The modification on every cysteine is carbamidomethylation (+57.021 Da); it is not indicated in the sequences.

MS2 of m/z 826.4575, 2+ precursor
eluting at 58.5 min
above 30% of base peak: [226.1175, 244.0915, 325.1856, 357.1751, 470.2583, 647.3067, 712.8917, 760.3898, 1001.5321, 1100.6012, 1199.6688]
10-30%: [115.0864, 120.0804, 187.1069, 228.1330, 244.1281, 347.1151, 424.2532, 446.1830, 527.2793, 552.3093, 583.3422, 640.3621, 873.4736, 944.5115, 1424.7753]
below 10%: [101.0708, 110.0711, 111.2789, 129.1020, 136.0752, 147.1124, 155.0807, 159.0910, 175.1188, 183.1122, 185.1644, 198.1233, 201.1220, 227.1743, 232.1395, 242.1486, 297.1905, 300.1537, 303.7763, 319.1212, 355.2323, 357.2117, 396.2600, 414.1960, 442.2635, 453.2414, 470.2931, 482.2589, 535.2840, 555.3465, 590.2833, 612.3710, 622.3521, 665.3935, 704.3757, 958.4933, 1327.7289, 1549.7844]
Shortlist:
  LNPQVVGALLGTQEGR: 0.99
Modified residues: none
Molecular formula: C71H122N22O23
Backbone bonds with an ion: 12 of 15
Source protein: COP9 signalosome complex subunit 6 (LOC116291659, A0A6P8HPW2)
Location: 108-123
Observed mass: 1650.900 Da
Assigned peaks: 101.0708 -> immonium Q | 175.1188 -> y1 | 198.1233 -> int(PQ-CO) | 226.1175 -> int(PQ) | 227.1743 -> int(LL) | 228.1330 -> b2 | 232.1395 -> y2 | 242.1486 -> int(GAL) | 297.1905 -> a3 | 325.1856 -> b3 | 355.2323 -> int(GALL) | 424.2532 -> int(PQVV) | 453.2414 -> b4 | 535.2840 -> b5-NH3 | 552.3093 -> b5 | 590.2833 -> y5 | 647.3067 -> y6 | 704.3757 -> y14-NH3++ | 712.8917 -> y14++ | 760.3898 -> y7 | 873.4736 -> y8 | 944.5115 -> y9 | 1001.5321 -> y10 | 1100.6012 -> y11 | 1199.6688 -> y12 | 1327.7289 -> y13 | 1424.7753 -> y14

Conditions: Species: Actinia fragacea. Sample details: extract: SDT buffer protein extract, trypsin digest. Protease: trypsin. Fragmentation was carried out by HCD, with Q Exactive HF as the instrument.